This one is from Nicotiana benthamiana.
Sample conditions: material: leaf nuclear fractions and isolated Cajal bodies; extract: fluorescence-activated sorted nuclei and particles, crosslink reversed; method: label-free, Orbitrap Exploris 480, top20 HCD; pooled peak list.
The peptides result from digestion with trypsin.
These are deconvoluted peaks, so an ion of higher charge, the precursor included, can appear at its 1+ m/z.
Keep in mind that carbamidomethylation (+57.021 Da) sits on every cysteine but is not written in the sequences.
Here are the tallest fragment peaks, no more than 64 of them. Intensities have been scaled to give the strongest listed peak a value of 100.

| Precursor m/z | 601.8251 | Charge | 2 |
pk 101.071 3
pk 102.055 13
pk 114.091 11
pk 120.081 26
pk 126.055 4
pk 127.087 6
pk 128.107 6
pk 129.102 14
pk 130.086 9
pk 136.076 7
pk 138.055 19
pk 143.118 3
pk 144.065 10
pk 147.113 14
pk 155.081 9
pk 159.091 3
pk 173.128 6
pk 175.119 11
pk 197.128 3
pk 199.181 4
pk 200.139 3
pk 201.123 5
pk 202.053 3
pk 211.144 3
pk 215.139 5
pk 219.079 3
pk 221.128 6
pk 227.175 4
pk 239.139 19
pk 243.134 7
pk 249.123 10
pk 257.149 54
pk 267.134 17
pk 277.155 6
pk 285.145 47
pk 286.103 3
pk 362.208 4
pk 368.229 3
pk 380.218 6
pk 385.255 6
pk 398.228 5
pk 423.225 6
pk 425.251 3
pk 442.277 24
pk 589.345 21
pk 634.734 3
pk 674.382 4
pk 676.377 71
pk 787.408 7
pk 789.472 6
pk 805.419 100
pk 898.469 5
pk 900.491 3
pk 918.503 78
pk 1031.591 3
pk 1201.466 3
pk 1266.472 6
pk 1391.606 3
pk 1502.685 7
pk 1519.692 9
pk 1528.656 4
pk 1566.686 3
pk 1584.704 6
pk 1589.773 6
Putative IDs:
1) [+42.0106]-ELLESFGPLR (prob. 80%)
Observed mass: 1201.636 Da
Peak assignments: 175.119: y1, 385.255: y3, 442.277: y4, 589.345: y5, 676.377: y6, 805.419: y7, 918.503: y8, 1031.591: y9, 285.145: b2, 398.228: b3, 368.229: y3-NH3, 425.251: y4-NH3, 787.408: y7-H2O, 900.491: y8-H2O, 267.134: b2-H2O, 380.218: b3-H2O, 144.065: a1, 257.149: a2, 127.087: int GP-CO, 155.081: int GP, 199.181: int LL-CO, 211.144: int PL, 215.139: int LE-CO, 227.175: int LL, 243.134: int LE, 102.055: immonium E, 120.081: immonium F